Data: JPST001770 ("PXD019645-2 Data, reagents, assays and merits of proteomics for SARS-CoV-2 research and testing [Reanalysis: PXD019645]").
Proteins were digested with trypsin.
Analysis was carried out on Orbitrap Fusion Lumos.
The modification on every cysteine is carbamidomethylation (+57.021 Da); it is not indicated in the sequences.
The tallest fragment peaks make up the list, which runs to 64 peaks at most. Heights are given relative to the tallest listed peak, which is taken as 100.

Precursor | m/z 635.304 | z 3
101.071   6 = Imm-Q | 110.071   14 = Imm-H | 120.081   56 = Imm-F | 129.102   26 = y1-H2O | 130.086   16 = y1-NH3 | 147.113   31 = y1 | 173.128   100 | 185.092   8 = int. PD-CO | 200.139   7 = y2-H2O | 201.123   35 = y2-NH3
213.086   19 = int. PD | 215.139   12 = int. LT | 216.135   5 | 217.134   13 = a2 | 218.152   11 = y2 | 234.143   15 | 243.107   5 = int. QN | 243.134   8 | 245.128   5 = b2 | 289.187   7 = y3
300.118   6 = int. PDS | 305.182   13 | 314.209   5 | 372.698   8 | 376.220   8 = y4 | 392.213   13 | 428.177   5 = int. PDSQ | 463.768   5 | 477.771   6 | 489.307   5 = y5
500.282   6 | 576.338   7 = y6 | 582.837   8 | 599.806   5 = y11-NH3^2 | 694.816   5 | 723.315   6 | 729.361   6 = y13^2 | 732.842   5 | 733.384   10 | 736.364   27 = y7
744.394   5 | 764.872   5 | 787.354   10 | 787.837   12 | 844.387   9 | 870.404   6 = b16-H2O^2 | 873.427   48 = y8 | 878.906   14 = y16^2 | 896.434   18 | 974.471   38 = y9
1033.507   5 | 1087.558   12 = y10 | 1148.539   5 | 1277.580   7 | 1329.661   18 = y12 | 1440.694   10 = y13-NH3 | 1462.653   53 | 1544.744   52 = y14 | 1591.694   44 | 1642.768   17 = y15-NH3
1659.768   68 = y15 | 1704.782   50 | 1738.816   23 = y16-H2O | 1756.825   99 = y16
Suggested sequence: FPDSQNQLTHCSLSAAK
Certainty: 0.99
Cleavages seen: 15 of 16 | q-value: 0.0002